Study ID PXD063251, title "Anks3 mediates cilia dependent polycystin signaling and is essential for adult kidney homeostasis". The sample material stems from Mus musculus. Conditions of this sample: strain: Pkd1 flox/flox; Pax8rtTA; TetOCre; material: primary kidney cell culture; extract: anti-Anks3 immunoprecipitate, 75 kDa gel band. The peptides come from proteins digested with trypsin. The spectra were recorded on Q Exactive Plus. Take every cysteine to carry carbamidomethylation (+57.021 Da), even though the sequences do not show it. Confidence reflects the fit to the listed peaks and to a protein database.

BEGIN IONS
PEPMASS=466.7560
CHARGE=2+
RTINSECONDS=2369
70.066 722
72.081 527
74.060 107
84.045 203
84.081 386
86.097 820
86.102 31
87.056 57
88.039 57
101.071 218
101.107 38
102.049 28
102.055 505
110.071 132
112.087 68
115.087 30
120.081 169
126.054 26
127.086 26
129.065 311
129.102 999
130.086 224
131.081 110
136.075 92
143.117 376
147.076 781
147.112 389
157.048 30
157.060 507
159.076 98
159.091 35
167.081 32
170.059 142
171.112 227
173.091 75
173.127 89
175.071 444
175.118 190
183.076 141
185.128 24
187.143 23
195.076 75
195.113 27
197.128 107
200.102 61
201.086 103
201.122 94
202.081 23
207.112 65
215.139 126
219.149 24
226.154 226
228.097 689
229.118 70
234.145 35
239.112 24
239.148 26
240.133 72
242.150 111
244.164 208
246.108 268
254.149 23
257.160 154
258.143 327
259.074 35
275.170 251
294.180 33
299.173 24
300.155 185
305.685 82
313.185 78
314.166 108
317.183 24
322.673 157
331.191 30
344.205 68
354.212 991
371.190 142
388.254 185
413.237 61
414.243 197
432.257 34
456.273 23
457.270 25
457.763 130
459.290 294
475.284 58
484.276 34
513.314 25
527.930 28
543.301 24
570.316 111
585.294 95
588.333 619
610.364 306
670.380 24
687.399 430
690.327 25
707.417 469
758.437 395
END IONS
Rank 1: SSAVEALQK
How sure: high
PTMs: none
Matched intensity: 64%
Bond coverage: 7 of 8
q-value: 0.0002
Annotation:
129.102	y1-18
86.097	Imm-L/I
147.076	a2
228.097	b3-18
588.333	y5
72.081	Imm-V
157.060	b2-18
102.055	Imm-E
175.071	b2
687.399	y6
758.437	y7
147.112	y1
84.081	Imm-K-17
143.117	internal-AV-28
258.143	y2-17
459.290	y4
246.108	b3
275.170	y2
171.112	internal-AV
130.086	y1-17
101.071	Imm-Q
84.045	Imm-E-18
388.254	y3
300.155	internal-AVE
257.160	y2-18
371.190	internal-AVEA
183.076	internal-EA-18
570.316	y5-18
242.150	internal-LQ
131.081	internal-SA-28
201.086	internal-EA
159.076	internal-SA
201.122	internal-VE-28
313.185	internal-ALQ
173.091	internal-EA-28
229.118	internal-VE
344.205	y6(2+)
413.237	internal-VEAL
101.107	Imm-K
670.380	y6-17
185.128	internal-AL